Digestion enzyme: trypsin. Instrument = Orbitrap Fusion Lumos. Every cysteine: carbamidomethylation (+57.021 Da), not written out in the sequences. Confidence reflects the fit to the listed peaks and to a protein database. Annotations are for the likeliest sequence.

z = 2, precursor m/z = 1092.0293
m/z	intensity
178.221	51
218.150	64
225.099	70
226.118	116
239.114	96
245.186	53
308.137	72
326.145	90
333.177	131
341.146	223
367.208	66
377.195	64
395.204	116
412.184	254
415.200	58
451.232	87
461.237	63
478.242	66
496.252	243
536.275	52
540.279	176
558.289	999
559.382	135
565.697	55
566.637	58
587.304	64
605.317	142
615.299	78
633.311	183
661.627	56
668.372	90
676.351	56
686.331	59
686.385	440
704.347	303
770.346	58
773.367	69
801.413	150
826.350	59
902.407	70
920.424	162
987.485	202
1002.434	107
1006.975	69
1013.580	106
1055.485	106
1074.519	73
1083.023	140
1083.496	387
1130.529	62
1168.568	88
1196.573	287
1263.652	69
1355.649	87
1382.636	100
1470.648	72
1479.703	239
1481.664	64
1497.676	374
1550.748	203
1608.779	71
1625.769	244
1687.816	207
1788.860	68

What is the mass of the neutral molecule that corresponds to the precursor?
2182.044 Da. Working: subtract the proton mass 1.00728 from the m/z, then multiply by 2.

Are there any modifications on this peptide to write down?
No, none.

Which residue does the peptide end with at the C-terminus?
Lysine, symbol K.

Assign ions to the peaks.
218.150: y2, 225.099: internal-SH, 226.118: internal-PQ, 239.114: internal-HT, 308.137: internal-SHT-H2O, 326.145: internal-SHT, 333.177: y3, 341.146: internal-PQD, 367.208: a4, 377.195: b4-H2O, 395.204: b4, 412.184: internal-PQDA, 415.200: internal-LWD, 461.237: y4, 478.242: b5-H2O, 496.252: b5, 540.279: y5-H2O, 558.289: y5, 605.317: a6, 615.299: b6-H2O, 633.311: b6, 668.372: y6-H2O, 676.351: a7, 686.331: b7-H2O, 686.385: y6, 704.347: b7, 773.367: b8-H2O, 801.413: y7, 902.407: b9-H2O, 920.424: b9, 987.485: y8, 1006.975: y17²⁺, 1055.485: a10, 1083.023: p-H2O²⁺, 1083.496: b10, 1168.568: a11, 1196.573: b11, 1263.652: y10, 1382.636: b12, 1479.703: y12, 1497.676: b13, 1550.748: y13, 1625.769: b14, 1687.816: y14, 1788.860: y15

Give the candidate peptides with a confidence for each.
AVSHTHASEYLWDKPQDAK
Match probability: 99%